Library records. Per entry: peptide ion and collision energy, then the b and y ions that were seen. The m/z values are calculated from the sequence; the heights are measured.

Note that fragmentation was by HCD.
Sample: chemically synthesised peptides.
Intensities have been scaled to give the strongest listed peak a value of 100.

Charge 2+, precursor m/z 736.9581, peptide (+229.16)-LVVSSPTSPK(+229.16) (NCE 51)
343.25,100 b1
376.28,19 y1
442.32,54 b2
473.33,33 y2
541.39,17 b3
560.36,6 y3
628.42,8 b4
661.41,2 y4
715.46,2 b5
758.46,2 y5

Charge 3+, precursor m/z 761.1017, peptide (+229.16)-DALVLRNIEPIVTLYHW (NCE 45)
205.10,6 y1
342.16,32 y2
345.20,22 b1
416.23,13 b2
449.29,6 b6^2+
506.31,15 b7^2+
529.32,25 b3
562.85,15 b8^2+
627.37,100 b9^2+
628.39,32 b4
675.90,78 b10^2+
732.44,78 b11^2+
741.47,11 b5
781.98,37 b12^2+
832.50,16 b13^2+
1011.61,3 b7
1124.70,3 b8
1253.74,11 b9
1463.88,3 b11

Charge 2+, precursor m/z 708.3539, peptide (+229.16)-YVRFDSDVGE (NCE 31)
148.06,3 y1
205.08,9 y2
304.15,2 y3
393.23,3 b1
455.75,45 b5^2+
492.30,2 b2
499.27,2 b6^2+
556.78,100 b7^2+
606.32,16 b8^2+
634.83,12 b9^2+
1023.47,1 y9
1112.56,2 b7

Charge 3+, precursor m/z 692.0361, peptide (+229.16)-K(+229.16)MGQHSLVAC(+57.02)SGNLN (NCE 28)
133.06,24 y1
246.14,22 y2
520.81,10 b5^2+
564.32,18 b6^2+
620.87,38 b7^2+
670.40,100 b8^2+
705.92,62 b9^2+
785.93,27 b10^2+
829.45,15 b11^2+
857.96,24 b12^2+
914.98,92 b13^2+
971.52,11 b14^2+